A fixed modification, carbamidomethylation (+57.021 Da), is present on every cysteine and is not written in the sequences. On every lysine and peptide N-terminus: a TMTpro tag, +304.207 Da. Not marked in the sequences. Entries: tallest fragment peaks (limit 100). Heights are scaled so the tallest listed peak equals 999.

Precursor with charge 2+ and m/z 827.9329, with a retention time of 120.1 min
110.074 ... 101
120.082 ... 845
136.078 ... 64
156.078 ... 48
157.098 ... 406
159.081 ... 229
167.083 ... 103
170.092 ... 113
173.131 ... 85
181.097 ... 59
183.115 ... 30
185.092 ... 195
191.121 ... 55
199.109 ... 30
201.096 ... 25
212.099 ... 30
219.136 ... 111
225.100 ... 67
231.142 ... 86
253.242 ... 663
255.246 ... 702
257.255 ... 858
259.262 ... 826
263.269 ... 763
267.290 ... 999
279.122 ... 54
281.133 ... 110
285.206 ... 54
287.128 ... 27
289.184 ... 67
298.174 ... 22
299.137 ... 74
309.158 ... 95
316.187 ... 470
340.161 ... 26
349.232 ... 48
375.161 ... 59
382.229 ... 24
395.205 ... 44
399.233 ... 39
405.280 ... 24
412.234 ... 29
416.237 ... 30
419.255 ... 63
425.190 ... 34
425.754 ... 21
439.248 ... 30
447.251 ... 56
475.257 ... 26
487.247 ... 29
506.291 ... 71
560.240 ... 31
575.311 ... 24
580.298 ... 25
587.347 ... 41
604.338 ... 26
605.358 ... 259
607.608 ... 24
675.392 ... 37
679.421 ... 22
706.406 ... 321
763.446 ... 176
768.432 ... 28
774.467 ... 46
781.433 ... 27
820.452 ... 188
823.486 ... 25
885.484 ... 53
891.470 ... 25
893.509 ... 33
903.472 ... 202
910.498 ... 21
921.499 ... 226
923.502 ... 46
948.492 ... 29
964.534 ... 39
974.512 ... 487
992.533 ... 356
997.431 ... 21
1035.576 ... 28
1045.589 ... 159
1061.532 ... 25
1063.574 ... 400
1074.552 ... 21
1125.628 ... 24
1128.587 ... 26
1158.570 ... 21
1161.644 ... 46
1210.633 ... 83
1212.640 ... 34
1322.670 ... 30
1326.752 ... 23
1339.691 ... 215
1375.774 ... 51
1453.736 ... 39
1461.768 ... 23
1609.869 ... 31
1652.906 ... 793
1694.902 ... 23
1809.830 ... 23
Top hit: NSVTGGTAAFEPSL
Match probability: 99%
Modifications: only the fixed ones; Molecular formula: C66[13C]7H116N16[15N]2O25; Theoretical neutral mass: 1653.8535 Da; Mass error: -1.3 ppm; Matched intensity: 30%; Precursor neutral mass: 1653.851 Da; Residues the ladder does not order: S13-L14
Ions assigned:
120.08 → imm F
974.51 → b8-H2O+
316.19 → y3+
1063.57 → b9+
992.53 → b8+
706.41 → b4+
605.36 → b3+
921.50 → b7+
1339.69 → b11+
820.45 → b6+
219.14 → y2+
1210.63 → b10+
506.29 → b2+
419.26 → b1+
587.35 → b3-H2O+
964.53 → a8+
893.51 → a7+
1322.67 → b11-NH3+
1035.58 → a9+
298.17 → y3-H2O+

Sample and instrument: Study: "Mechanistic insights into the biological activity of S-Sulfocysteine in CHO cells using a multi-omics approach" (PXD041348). Organism: Cricetulus griseus. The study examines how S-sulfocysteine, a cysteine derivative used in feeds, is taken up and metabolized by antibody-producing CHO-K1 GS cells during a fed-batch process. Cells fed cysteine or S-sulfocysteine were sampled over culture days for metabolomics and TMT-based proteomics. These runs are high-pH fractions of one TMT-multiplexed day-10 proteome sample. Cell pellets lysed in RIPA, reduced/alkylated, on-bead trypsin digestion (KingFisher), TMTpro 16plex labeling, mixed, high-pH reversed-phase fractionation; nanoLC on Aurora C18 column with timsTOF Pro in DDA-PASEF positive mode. Sample conditions: run type: fraction series; strain: CHO-K1 GS; material: cells; extract: tryptic peptides, high pH reversed-phase fraction; fraction: fraction 2. The protease used was trypsin. The instrument in this experiment was timsTOF Pro.